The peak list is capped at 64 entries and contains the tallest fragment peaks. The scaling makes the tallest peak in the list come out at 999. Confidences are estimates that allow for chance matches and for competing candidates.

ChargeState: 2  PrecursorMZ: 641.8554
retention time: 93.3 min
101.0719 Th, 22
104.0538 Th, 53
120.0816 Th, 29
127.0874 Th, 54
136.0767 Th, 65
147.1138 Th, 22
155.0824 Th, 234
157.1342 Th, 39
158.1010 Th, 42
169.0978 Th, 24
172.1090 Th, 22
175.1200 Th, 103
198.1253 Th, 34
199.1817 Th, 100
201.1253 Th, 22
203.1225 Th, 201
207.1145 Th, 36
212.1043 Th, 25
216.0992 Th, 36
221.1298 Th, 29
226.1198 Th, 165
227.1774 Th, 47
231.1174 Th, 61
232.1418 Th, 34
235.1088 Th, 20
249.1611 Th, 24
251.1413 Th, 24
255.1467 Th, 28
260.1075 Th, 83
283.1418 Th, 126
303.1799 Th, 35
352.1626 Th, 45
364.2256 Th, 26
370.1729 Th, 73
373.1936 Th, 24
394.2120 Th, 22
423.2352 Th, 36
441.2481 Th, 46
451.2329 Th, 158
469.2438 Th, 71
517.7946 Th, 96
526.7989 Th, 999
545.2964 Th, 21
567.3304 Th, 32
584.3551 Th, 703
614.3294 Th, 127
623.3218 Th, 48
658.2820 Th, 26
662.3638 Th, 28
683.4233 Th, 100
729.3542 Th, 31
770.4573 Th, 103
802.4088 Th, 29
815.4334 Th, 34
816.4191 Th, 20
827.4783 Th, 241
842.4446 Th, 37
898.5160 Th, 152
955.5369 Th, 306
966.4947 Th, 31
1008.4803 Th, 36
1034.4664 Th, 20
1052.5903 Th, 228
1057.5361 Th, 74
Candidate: MVPGAGSVPAIQR 0.99
Modifications: none | Precursor mass error: +7.7 ppm | Bonds covered: 9 of 12 | Source protein: Nuclear transcription factor Y subunit alpha (NFYA, P23511) | Neutral mass: 1281.696 Da
Ion assignments: 526.80 is y11^2; 584.36 is y5; 955.54 is y10; 827.48 is y8; 155.08 is int PG; 1052.59 is y11; 203.12 is a2; 226.12 is int PGA; 898.52 is y9; 283.14 is int PGAG; 770.46 is y7; 175.12 is y1; 683.42 is y6; 517.79 is y11-H2O^2; 370.17 is int PGAGS; 469.24 is int PGAGSV; 231.12 is b2; 127.09 is int PG-CO; 104.05 is immonium M; 441.25 is y9-NH3^2; 216.10 is int AGS; 303.18 is y2; 567.33 is y5-NH3; 169.10 is int PA; 101.07 is immonium Q

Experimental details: Organism(s): Homo sapiens. The method of fragmentation was HCD.